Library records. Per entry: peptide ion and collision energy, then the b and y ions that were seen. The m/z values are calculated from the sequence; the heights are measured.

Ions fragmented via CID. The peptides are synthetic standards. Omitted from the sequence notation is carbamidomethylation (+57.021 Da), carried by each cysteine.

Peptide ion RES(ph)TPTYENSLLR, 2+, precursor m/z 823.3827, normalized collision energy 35
286.151 24 b2
288.203 2 y2
366.206 2 y6++
376.652 1 b6++
401.287 5 y3
453.149 5 b3
458.184 3 b7++
488.319 7 y4
522.705 2 b8++
546.788 7 y9++
554.197 7 b4
579.727 14 b9++
597.312 2 y10++
602.362 33 y5
623.243 4 b10++
651.250 8 b5
679.785 2 b11++
680.811 1 y11++
731.405 14 y6
745.332 3 y12++
752.297 61 b6
894.468 7 y7
915.361 3 b7
995.516 2 y8
1044.403 11 b8
1092.568 100 y9
1158.446 4 b9
1193.616 61 y10
1245.478 4 b10
1358.562 1 b11
1360.614 20 y11
1471.646 7 b12
1489.657 2 y12

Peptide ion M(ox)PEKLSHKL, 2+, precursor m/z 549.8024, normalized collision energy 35
245.095 4 b2
260.197 11 y2
374.138 5 b3
397.256 4 y3
420.208 4 b7++
427.758 5 y7++
476.285 5 y8++
484.288 100 y4
502.233 3 b4
597.372 7 y5
615.317 4 b5
702.349 3 b6
725.467 10 y6
839.408 14 b7
854.509 5 y7
951.562 2 y8

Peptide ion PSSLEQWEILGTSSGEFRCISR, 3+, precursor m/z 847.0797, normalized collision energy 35
272.124 1 b3
385.208 4 b4
419.721 3 y6++
484.243 1 y7++
512.753 2 y8++
514.251 10 b5
535.266 2 y4
556.269 3 y9++
599.785 6 y10++
642.309 9 b6
650.309 6 y11++
678.820 51 y12++
691.367 3 y5
735.362 34 y13++
791.904 34 y14++
828.389 28 b7
838.435 31 y6
856.425 36 y15++
949.465 87 y16++
957.431 6 b8
967.478 3 y7
1002.987 2 b18++
1013.494 86 y17++
1024.499 3 y8
1070.515 12 b9
1078.016 100 y18++
1083.002 1 b19++
1111.531 3 y9
1134.557 36 y19++
1139.544 4 b20++
1178.073 99 y20++
1183.060 6 b21++
1183.599 10 b10
1221.589 62 y21++
1240.621 1 b11

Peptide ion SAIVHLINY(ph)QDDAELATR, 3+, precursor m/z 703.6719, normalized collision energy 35
230.648 1 y4++
272.160 3 b3
276.167 23 y2
311.190 2 b6++
330.687 4 y6++
347.204 40 y3
367.732 1 b7++
371.229 3 b4
388.201 1 y7++
424.753 4 b8++
460.288 59 y4
508.288 4 b5
509.744 9 y9++
546.268 40 b9++
589.330 62 y5
610.297 67 b10++
621.372 20 b6
631.258 19 y10++
660.367 41 y6
667.811 92 b11++
688.280 63 y11++
725.324 39 b12++
734.456 41 b7
744.822 4 y12++
760.843 38 b13++
775.394 49 y7
801.364 5 y13++
825.364 100 b14++
848.499 31 b8
869.893 8 y14++
881.906 52 b15++
890.421 64 y8
917.425 62 b16++
919.428 15 y15++
967.948 26 b17++
975.970 18 y16++
1011.488 1 y17++
1018.480 17 y9
1091.529 17 b9
1219.587 3 b10
1334.614 3 b11

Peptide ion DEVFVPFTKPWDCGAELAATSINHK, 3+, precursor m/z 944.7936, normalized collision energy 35
344.145 7 b3
398.215 2 y3
491.214 9 b4
511.299 1 y4
590.282 6 b5
598.331 3 y5
686.338 4 y13++
687.335 2 b6
699.378 6 y6
731.356 2 b12++
770.416 10 y7
811.371 2 b13++
834.403 1 b7
839.882 2 b14++
841.453 10 y8
875.401 2 b15++
885.417 5 y16++
935.451 2 b8
954.537 3 y9
996.464 3 b17++
1031.983 2 b18++
1063.546 1 b9
1067.501 3 b19++
1073.523 3 y19++
1083.579 3 y10
1122.049 100 y20++
1154.616 1 y11
1160.599 3 b10
1161.541 2 b21++
1171.583 13 y21++
1211.638 1 y12
1218.083 1 b22++
1245.118 2 y22++
1294.652 2 y23++
1343.634 2 b24++
1371.669 2 y13
1461.705 1 b12
1769.828 1 y16

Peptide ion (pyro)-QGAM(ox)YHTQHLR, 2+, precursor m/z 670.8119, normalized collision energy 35
240.098 2 b3
288.203 14 y2
387.133 43 b4
396.217 11 y6++
425.262 39 y3
458.685 8 b8++
477.749 20 y7++
527.214 3 b9++
550.197 9 b5
551.267 9 y8++
553.320 41 y4
583.756 11 b10++
586.785 8 y9++
654.368 100 y5
687.255 27 b6
788.303 15 b7
791.427 54 y6
916.362 23 b8
954.490 22 y7
1053.421 13 b9
1101.526 3 y8
1166.505 28 b10

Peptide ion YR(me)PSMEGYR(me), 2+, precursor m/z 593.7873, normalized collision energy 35
189.135 9 y1
259.640 1 b4++
334.187 13 b2
335.155 1 y5++
352.198 2 y2
389.681 1 b6++
409.219 32 y3
418.192 2 b7++
427.197 12 y7++
431.240 2 b3
499.724 2 b8++
512.256 5 y8++
518.272 12 b4
538.262 6 y4
649.313 3 b5
669.302 5 y5
756.334 8 y6
778.355 32 b6
835.377 14 b7
853.387 100 y7
998.440 29 b8